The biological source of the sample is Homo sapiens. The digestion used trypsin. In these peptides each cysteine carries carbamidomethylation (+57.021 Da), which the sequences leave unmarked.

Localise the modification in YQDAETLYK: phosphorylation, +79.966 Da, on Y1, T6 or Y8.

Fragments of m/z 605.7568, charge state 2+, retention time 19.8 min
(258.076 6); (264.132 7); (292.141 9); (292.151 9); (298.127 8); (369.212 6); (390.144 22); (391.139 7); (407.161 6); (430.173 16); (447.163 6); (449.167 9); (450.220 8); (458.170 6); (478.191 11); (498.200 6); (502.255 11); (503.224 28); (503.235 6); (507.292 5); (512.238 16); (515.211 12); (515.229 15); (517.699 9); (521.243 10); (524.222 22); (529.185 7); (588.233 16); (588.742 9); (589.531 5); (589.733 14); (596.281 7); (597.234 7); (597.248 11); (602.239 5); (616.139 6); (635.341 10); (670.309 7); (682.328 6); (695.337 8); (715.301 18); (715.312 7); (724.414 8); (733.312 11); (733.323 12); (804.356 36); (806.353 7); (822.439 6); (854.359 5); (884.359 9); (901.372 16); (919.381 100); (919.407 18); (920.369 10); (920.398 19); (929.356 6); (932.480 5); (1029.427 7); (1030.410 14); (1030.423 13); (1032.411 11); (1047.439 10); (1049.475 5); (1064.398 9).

The site turns out to be Y8: YQDAETLY[+79.9663]K. For y(2) at 390.144 and y(3) at 503.224, Y8 gives a match and placement on T6 gives none. When tested against y(3) at 503.224, y(6) at 804.356 and y(7) at 919.381, the placement at Y8 holds and the placement at Y1 does not.

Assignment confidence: firm
Peak labels:
- 390.14: y(2)
- 503.22: y(3)
- 733.31: y(5)
- 804.36: y(6)
- 919.38: y(7)
- 1047.44: y(8)
- 524.22: y(8)++
- 407.16: b(3)
- 478.19: b(4)
- 1064.40: b(8)
- 715.30: y(5)-H2O
- 901.37: y(7)-H2O
- 1029.43: y(8)-H2O
- 1030.41: y(8)-NH3
- 515.21: y(8)-H2O++
- 264.13: a(2)
- 597.25: parent-NH3++
- 458.17: internal-TLY[+79.9663]